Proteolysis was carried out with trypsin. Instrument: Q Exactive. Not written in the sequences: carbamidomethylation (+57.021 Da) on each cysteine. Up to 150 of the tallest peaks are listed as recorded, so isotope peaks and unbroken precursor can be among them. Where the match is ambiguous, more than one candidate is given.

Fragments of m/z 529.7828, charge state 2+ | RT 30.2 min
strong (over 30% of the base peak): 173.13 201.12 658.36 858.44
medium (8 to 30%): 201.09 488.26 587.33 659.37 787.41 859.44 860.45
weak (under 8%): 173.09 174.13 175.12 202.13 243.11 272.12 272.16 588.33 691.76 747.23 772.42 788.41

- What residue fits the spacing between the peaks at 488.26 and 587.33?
  It works out to 99.07, which fits valine (V) (residue mass 99.07).

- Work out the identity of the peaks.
  173.09 int AE-CO; 173.13 a2; 174.13 a2 M+1; 175.12 y1; 201.09 int AE; 201.12 b2; 202.13 b2 M+1; 243.11 int NQ; 272.12 int AEA; 272.16 b3; 488.26 y4; 587.33 y5; 588.33 y5 M+1; 658.36 y6; 659.37 y6 M+1; 787.41 y7; 788.41 y7 M+1; 858.44 y8; 859.44 y8 M+1; 860.45 y8 M+2

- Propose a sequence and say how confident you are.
    TVAEAVNQAR, probability 0.99